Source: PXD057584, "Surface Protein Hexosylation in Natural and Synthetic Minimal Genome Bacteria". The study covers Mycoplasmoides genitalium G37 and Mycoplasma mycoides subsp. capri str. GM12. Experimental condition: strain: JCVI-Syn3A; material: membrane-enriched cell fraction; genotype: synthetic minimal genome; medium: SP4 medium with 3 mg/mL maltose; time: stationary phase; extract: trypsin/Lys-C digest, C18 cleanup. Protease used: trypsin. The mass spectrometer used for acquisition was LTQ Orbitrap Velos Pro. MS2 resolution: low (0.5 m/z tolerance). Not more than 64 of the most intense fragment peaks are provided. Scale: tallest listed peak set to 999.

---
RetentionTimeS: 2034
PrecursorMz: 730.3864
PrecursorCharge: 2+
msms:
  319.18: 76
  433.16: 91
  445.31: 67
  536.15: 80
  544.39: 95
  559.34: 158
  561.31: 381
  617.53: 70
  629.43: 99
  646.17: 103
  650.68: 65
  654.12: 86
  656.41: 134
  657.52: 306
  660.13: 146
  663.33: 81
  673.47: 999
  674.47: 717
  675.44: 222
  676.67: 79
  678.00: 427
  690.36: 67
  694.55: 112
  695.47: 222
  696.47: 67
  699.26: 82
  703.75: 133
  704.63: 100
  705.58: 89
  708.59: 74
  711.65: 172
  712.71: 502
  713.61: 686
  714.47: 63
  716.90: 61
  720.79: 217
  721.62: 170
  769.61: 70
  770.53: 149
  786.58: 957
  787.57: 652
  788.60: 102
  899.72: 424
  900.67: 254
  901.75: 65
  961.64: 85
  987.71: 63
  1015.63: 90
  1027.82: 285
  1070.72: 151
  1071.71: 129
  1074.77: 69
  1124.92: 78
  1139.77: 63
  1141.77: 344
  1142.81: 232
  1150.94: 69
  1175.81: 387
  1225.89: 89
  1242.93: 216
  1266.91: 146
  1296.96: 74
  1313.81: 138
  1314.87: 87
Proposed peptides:
- [Carbamidomethyl]-FNNQIINNNLAK	likely, 70%
Fragment matches: 319.18: b2 | 433.16: b3 | 445.31: y4 | 544.39: b4-NH3 | 559.34: y5 | 561.31: b4 | 656.41: b5-H2O | 657.52: b5-NH3 | 673.47: y6 | 770.53: b6-NH3 | 786.58: y7 | 899.72: y8 | 900.67: y8 M+1 | 987.71: a8 | 1015.63: b8 | 1027.82: y9 | 1141.77: y10 | 1142.81: y10 M+1 | 1313.81: b11 | 1314.87: b11 M+1